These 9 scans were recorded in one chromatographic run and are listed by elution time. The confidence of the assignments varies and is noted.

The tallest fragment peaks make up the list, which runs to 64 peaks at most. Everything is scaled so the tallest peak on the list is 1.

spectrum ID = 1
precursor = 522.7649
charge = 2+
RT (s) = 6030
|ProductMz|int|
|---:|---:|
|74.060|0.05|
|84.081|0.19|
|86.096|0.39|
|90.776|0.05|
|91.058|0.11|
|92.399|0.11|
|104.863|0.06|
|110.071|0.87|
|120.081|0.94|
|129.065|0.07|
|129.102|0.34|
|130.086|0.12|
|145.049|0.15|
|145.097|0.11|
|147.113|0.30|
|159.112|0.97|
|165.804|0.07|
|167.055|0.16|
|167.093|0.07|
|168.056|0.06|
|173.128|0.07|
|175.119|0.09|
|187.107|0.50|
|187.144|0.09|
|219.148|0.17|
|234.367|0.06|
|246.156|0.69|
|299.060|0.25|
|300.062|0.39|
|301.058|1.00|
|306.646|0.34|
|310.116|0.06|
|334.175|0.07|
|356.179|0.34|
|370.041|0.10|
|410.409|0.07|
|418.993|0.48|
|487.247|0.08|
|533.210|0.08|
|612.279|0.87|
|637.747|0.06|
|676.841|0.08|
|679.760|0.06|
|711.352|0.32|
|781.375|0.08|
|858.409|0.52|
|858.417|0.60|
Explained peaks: [(110.071, "imm(H)"), (120.081, "imm(F)"), (159.112, "a2"), (175.119, "y1"), (187.107, "b2"), (246.156, "y2"), (306.646, "y5++"), (310.116, "internal H[Carbamidomethyl]D"), (334.175, "b3"), (356.179, "y6++"), (612.279, "y5"), (711.352, "y6"), (858.417, "y7")]
Assignment: SVFVGH[Carbamidomethyl]DAR, uncertain, 55% / SVFVGHD[Carbamidomethyl]AR, outside chance, 10% / other, outside chance, 35%
The site of the modification is ambiguous.

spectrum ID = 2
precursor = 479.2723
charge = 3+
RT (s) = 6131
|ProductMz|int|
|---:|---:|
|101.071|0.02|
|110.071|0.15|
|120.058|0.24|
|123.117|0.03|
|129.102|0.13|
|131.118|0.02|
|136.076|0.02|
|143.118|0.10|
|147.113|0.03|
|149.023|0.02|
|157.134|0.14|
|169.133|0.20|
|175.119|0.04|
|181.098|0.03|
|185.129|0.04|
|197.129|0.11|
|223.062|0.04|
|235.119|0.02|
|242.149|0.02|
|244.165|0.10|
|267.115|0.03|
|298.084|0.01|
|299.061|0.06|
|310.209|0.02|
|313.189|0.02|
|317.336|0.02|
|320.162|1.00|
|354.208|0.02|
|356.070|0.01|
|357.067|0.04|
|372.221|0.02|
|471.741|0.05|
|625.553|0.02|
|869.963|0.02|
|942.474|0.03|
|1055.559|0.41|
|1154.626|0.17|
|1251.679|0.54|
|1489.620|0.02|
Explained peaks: [(101.071, "imm(Q)"), (110.071, "imm(H)"), (157.134, "a2"), (175.119, "y1"), (185.129, "b2"), (471.741, "y7++"), (942.474, "y7"), (1055.559, "y8"), (1154.626, "y9"), (1251.679, "y10")]
Assignment: IAPVIEQTSH[Carbamidomethyl]KR, outside chance, 20% / IAPVIEQTSHK[Carbamidomethyl]R, outside chance, 15% / other, favoured, 65%
The site of the modification is ambiguous.

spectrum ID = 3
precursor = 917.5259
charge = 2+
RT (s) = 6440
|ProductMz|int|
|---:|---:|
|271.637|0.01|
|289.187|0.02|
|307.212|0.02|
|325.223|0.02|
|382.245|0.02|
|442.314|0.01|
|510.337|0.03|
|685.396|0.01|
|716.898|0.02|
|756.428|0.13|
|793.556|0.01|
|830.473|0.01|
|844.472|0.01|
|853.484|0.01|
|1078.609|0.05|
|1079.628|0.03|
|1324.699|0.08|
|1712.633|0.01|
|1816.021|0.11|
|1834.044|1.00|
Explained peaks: [(289.187, "y3"), (307.212, "b3-H2O"), (325.223, "b3"), (382.245, "internal PVK[Carbamidomethyl]"), (510.337, "b4"), (716.898, "b12++"), (756.428, "y7"), (844.472, "b15++"), (853.484, "y15++"), (1078.609, "b9"), (1324.699, "y12"), (1834.044, "p")]
Assignment: KPVK[Carbamidomethyl]PVKEDPQELAAK, uncertain, 40% / other, uncertain, 60%

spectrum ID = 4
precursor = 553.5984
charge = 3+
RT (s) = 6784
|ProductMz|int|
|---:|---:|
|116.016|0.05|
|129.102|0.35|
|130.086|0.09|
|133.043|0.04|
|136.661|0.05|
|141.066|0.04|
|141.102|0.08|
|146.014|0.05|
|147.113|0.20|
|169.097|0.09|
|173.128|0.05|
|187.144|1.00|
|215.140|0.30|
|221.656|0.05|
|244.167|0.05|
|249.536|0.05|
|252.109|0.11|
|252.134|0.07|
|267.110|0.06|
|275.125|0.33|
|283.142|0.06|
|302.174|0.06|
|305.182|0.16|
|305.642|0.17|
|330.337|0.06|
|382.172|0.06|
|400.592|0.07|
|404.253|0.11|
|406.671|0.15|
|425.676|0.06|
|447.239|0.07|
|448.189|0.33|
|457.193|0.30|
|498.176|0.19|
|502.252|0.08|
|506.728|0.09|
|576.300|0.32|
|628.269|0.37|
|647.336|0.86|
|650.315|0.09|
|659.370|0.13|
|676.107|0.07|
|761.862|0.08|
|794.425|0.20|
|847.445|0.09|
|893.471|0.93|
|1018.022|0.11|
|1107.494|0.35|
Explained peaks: [(129.102, "y1-H2O"), (130.086, "y1-NH3"), (147.113, "y1"), (252.109, "b2"), (305.182, "y3"), (404.253, "y4"), (406.671, "b6++"), (448.189, "b7-H2O++"), (457.193, "b7++"), (498.176, "b4"), (502.252, "y5-NH3"), (506.728, "b8++"), (576.300, "y6"), (628.269, "b11++"), (647.336, "y7"), (847.445, "y9")]
Assignment: HNMDK[Carbamidomethyl]ETVAGDVSAK, uncertain, 55% / HNMDKE[Carbamidomethyl]TVAGDVSAK, outside chance, 15% / other, outside chance, 30%
The site of the modification is ambiguous.

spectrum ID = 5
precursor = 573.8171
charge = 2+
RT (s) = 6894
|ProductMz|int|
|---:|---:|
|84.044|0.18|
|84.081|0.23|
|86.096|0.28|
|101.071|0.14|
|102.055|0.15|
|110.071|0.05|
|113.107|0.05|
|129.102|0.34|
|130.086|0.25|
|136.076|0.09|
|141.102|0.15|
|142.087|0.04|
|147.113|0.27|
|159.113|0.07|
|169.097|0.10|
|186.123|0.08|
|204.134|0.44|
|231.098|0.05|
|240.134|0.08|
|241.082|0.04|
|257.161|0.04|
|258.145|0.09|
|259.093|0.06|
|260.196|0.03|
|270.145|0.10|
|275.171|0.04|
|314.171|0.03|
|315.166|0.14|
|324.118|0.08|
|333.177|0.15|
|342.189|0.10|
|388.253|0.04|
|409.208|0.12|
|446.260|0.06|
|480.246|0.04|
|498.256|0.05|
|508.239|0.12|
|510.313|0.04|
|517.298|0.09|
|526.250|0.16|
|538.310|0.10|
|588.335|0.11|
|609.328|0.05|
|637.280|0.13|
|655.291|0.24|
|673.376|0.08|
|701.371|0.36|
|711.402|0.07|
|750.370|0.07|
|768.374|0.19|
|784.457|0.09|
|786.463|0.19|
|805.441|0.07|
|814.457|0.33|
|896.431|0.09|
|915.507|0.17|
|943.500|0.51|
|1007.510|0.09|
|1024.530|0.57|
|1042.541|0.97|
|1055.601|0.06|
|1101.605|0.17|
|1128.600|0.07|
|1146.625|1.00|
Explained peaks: [(84.044, "imm(E-H2O)"), (86.096, "imm(L/I)"), (102.055, "imm(E)"), (136.076, "imm(Y)"), (186.123, "y1-H2O"), (204.134, "y1"), (315.166, "y2-H2O"), (333.177, "y2"), (342.189, "b3"), (446.260, "y3"), (510.313, "a5"), (538.310, "b5"), (609.328, "y4"), (673.376, "a6"), (701.371, "b6"), (786.463, "a7"), (805.441, "y6"), (814.457, "b7"), (915.507, "a8"), (943.500, "b8"), (1146.625, "p")]
Assignment: NARPVYLEK[Carbamidomethyl], uncertain, 50% / NARPVYLE[Carbamidomethyl]K, outside chance, 20% / other, outside chance, 30%
The site of the modification is ambiguous.

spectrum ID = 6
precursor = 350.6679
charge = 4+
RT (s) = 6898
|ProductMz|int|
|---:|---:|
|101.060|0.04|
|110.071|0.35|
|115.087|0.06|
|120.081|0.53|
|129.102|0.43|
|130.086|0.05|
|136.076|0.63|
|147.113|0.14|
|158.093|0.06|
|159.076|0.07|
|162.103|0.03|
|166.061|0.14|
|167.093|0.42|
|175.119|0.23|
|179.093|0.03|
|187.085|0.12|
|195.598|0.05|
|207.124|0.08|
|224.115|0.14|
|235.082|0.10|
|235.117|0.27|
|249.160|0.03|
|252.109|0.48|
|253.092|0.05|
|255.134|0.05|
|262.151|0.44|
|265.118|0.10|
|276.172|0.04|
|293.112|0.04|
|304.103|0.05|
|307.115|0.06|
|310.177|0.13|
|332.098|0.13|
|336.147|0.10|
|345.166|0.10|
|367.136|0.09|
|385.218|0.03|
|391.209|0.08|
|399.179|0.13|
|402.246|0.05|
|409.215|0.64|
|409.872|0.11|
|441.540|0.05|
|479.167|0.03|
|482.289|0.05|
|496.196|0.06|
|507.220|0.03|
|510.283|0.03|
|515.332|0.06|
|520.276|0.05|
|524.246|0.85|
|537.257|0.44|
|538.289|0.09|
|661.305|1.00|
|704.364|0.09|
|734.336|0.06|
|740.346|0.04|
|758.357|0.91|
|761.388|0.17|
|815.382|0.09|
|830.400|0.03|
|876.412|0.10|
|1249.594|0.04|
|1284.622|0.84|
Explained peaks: [(110.071, "imm(H)"), (120.081, "imm(F)"), (158.093, "y1-NH3"), (175.119, "y1"), (207.124, "internal PH-CO"), (235.117, "internal PH"), (253.092, "internal HD"), (262.151, "y2"), (276.172, "internal FK"), (367.136, "b3"), (391.209, "y3-H2O"), (409.215, "y3"), (409.872, "y10+++"), (496.196, "b4-H2O"), (507.220, "y4-NH3"), (510.283, "internal HFKP"), (524.246, "y4"), (661.305, "y5"), (740.346, "y6-H2O"), (758.357, "y6"), (876.412, "b7")]
Assignment: [Carbamidomethyl]-DGHFKPHDFSR, favoured, 65% / DGH[Carbamidomethyl]FKPHDFSR, outside chance, 10% / other, outside chance, 25%
The site of the modification is ambiguous.

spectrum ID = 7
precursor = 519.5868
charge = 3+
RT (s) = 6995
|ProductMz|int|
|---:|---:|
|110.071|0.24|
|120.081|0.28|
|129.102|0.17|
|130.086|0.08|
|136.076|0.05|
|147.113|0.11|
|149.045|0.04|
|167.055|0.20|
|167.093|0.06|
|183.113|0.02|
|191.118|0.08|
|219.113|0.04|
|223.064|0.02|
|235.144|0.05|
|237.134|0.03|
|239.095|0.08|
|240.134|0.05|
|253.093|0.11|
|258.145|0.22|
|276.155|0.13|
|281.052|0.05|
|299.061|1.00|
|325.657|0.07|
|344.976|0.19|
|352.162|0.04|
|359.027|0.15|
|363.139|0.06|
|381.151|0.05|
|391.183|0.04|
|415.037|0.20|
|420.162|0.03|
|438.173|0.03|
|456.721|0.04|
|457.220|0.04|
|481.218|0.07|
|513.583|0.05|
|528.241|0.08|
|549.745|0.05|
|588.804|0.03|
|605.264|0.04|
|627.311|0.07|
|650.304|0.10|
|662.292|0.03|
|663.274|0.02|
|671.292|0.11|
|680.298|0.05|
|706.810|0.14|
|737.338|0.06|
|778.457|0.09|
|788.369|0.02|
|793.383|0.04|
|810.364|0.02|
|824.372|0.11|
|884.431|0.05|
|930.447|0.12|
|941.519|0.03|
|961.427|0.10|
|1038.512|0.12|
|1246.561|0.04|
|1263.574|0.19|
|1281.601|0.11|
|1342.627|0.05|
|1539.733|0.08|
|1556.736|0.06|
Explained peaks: [(110.071, "imm(H)"), (129.102, "y1-H2O"), (130.086, "y1-NH3"), (147.113, "y1"), (258.145, "y2-H2O"), (276.155, "y2"), (352.162, "internal VHD"), (363.139, "b3-H2O"), (381.151, "b3"), (391.183, "y3"), (456.721, "b7-H2O++"), (457.220, "b7-H2O++ iso1"), (513.583, "p-H2O+++"), (528.241, "y4"), (588.804, "y9++"), (627.311, "y5"), (662.292, "b5-H2O"), (663.274, "b5-NH3"), (680.298, "b5"), (793.383, "b6"), (930.447, "b7"), (1281.601, "b10"), (1556.736, "p")]
Assignment: ENHLE[Carbamidomethyl]IHVHDEK, outside chance, 35% / [Carbamidomethyl]-ENHLEIHVHDEK, outside chance, 25% / ENH[Carbamidomethyl]LEIHVHDEK, outside chance, 10% / other, outside chance, 30%
The site of the modification is ambiguous.

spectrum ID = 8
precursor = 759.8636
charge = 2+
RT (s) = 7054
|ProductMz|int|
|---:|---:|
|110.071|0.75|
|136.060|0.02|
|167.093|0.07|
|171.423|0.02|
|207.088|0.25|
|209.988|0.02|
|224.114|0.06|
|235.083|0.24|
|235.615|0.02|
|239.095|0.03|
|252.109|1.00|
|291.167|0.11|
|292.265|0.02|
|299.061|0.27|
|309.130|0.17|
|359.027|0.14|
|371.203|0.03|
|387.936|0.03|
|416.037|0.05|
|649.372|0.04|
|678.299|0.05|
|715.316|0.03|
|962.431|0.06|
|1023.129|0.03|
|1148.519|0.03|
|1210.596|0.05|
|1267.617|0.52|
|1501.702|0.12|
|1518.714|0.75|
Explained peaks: none
Assignment: unidentified

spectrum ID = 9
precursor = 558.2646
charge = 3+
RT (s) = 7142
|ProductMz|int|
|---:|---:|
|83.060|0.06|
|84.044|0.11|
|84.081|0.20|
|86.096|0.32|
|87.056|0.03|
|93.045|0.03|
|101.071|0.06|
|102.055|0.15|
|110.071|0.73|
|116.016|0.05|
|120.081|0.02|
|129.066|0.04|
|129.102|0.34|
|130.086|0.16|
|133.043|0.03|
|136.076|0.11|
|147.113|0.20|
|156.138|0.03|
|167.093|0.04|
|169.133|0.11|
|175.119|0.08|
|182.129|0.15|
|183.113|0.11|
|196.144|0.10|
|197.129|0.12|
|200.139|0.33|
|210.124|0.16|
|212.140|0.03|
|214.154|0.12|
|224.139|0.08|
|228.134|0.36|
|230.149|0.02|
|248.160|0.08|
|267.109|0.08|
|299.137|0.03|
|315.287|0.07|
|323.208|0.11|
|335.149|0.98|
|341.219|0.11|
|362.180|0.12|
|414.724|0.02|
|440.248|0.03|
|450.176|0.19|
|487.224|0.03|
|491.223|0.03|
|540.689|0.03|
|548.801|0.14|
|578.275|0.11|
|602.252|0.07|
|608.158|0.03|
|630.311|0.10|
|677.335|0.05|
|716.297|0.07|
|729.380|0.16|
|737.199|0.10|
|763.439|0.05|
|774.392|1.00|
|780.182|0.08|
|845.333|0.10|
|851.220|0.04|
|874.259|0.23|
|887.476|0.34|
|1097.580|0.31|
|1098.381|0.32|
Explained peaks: [(84.044, "imm(E-H2O)"), (87.056, "imm(N)"), (102.055, "imm(E)"), (110.071, "imm(H)"), (120.081, "imm(F)"), (175.119, "y1"), (414.724, "y6++"), (487.224, "b5"), (602.252, "b6"), (630.311, "y4"), (716.297, "b7"), (729.380, "y5"), (845.333, "b8")]
Assignment: SRGADDNEVVFH[Carbamidomethyl]NR, uncertain, 40% / other, uncertain, 60%

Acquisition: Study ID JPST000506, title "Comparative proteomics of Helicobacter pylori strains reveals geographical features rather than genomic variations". Experimental condition: organism: Helicobacter pylori. The sample was digested using trypsin.